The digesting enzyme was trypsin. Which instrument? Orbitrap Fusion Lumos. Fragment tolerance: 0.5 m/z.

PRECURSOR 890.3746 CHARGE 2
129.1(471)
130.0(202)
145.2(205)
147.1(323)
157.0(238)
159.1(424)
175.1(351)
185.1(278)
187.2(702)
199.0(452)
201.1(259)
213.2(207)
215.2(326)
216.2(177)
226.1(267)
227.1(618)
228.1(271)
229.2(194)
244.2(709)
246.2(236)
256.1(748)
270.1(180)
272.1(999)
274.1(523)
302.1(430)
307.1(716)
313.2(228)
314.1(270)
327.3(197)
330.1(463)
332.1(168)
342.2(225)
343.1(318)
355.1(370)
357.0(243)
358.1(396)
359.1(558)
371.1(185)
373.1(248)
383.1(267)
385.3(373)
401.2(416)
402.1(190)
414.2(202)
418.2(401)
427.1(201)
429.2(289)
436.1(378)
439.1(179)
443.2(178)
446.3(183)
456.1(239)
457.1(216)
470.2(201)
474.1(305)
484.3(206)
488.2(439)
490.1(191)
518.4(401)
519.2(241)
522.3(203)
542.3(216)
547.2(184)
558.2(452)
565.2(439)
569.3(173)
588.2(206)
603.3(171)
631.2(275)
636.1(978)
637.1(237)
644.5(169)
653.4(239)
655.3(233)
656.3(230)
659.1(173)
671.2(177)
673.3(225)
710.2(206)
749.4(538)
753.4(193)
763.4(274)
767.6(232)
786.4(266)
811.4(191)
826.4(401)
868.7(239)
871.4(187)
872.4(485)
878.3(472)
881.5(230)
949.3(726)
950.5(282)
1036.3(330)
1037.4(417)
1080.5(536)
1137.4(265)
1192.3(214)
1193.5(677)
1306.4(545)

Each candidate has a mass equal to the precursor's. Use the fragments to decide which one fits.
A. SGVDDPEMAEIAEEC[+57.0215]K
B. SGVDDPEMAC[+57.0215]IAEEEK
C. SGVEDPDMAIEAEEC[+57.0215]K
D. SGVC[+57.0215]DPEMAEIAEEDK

Option A.

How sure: 99%
Explained peaks: 147.1 [y1] | 307.1 [y2] | 436.1 [y3] | 565.2 [y4] | 636.1 [y5] | 749.4 [y6] | 878.3 [y7] | 949.3 [y8] | 1080.5 [y9] | 1306.4 [y11] | 145.2 [b2] | 244.2 [b3] | 359.1 [b4] | 474.1 [b5] | 129.1 [y1-18] | 547.2 [y4-18] | 226.1 [b3-18] | 456.1 [b5-18] | 881.5 [parent-18(2+)] | 637.1 [y5 iso1] | 950.5 [y8 iso1]